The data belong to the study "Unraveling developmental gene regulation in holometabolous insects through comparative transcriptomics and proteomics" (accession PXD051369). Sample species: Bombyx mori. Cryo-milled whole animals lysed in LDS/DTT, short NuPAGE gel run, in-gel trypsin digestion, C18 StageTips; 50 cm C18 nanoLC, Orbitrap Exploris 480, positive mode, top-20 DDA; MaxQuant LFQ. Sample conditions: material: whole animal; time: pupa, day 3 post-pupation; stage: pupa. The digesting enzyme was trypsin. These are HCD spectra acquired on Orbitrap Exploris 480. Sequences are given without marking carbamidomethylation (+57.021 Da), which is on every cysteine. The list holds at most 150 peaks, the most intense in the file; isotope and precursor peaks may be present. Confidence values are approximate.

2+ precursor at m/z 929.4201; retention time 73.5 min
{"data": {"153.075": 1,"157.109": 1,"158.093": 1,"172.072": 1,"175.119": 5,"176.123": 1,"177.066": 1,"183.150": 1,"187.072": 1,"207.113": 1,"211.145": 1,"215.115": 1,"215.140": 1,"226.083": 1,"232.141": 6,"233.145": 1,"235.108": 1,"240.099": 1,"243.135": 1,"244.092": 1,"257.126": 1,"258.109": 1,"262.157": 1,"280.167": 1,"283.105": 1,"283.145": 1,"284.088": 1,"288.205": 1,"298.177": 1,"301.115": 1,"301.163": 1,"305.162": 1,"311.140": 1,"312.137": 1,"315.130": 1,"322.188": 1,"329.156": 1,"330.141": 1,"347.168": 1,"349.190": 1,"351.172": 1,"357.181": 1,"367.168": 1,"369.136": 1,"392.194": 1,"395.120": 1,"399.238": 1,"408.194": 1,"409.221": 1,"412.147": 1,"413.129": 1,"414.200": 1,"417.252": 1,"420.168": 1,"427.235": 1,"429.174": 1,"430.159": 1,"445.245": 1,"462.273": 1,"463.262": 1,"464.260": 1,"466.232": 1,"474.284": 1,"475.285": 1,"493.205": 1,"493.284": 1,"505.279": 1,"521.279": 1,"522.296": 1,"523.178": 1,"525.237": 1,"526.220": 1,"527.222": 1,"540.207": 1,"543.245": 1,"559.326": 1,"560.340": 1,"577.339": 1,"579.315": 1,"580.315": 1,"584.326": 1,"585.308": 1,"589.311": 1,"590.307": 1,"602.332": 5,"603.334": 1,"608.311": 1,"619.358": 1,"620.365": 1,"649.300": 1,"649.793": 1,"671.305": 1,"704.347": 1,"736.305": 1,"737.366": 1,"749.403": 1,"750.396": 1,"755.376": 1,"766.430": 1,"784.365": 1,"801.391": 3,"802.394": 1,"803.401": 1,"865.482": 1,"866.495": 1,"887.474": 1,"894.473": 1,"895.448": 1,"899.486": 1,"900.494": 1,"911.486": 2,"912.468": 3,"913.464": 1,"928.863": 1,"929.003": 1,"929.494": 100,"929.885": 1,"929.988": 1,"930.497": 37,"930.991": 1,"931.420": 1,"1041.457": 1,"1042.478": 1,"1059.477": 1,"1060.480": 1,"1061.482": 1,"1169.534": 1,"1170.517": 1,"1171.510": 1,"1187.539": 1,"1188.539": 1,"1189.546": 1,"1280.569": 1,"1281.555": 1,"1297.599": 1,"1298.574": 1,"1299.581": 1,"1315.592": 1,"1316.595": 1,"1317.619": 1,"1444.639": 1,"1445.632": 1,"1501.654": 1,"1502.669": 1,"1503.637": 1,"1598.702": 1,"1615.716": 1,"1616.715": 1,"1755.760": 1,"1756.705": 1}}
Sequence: IENGEQQEEPDDWLR
Assignment confidence: high
Theoretical neutral mass: 1856.8177 Da
Error: +4.3 ppm
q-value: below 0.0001
Neutral mass: 1856.826 Da
Ions assigned: [(175.119, "y1"), (288.205, "y2"), (474.284, "y3"), (589.311, "y4"), (801.391, "y6"), (1059.477, "y8"), (1187.539, "y9"), (1315.592, "y10"), (1444.639, "y11"), (1501.654, "y12"), (1615.716, "y13"), (243.135, "b2"), (357.181, "b3"), (414.200, "b4"), (543.245, "b5"), (671.305, "b6"), (157.109, "y1-H2O"), (158.093, "y1-NH3"), (784.365, "y6-NH3"), (1041.457, "y8-H2O"), (1169.534, "y9-H2O"), (1170.517, "y9-NH3"), (1298.574, "y10-NH3"), (649.300, "y10-H2O++"), (649.793, "y10-NH3++"), (525.237, "b5-H2O"), (526.220, "b5-NH3"), (215.140, "a2"), (283.105, "int. ENG-H2O"), (301.115, "int. ENG"), (315.130, "int. GEQ"), (429.174, "int. NGEQ"), (430.159, "int. ENGE"), (176.123, "y1 isotope"), (475.285, "y3 isotope"), (802.394, "y6 isotope"), (803.401, "y6 2nd isotope"), (1060.480, "y8 isotope"), (1061.482, "y8 2nd isotope"), (1188.539, "y9 isotope"), (1189.546, "y9 2nd isotope"), (1299.581, "y10-NH3 isotope"), (1316.595, "y10 isotope"), (1445.632, "y11 isotope"), (1502.669, "y12 isotope"), (1616.715, "y13 isotope")]